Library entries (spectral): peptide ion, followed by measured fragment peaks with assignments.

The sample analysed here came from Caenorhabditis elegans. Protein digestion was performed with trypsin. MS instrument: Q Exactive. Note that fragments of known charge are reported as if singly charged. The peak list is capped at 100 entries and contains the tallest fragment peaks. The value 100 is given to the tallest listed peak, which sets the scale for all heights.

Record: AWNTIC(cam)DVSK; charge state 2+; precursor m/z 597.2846
142.061 5
146.109 2
147.113 4 y1
152.057 100
159.091 8 W immonium
187.086 40
189.087 3
230.129 35 a2
234.145 6 y2
247.856 3
258.125 25 b2
258.148 2
276.067 3 internal C(cam)D
279.541 3
287.005 4
319.528 3
329.707 2
357.067 8
359.064 4
587.809 3
604.235 3
608.268 18 y5
721.354 16 y6
741.483 3
822.409 5 y7
919.423 4 y8-NH3
936.440 36 y8
985.455 3
1069.427 3
Confidence: 0.99

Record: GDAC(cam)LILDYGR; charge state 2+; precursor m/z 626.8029
141.769 3
147.112 3
149.578 3
157.134 9
159.092 5
173.056 6 b2
175.120 8 y1
185.128 7
201.123 25
204.079 2 internal AC(cam)-CO
218.173 3
226.080 3 b3-H2O
232.075 7 internal AC(cam)
232.142 3 y2
243.109 6
244.093 5 b3
246.126 7 internal C(cam)L-CO
261.120 5
274.121 6 internal C(cam)L
295.103 4
312.155 3
313.115 3
345.158 5 internal AC(cam)L
395.203 60 y3
460.459 3
510.231 17 y4
517.207 8 b5
623.316 57 y5
632.334 4
736.398 100 y6
849.488 41 y7
1011.474 5
Confidence: 0.99

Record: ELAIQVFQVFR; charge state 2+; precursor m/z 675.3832
215.139 49 a2
240.142 21
243.133 33 b2
314.169 33 b3
322.186 20 y2
324.475 20
416.064 19
696.385 80 y5
795.448 23 y6
923.511 100 y7
924.501 23
994.120 25
1036.591 42 y8
Confidence: 0.99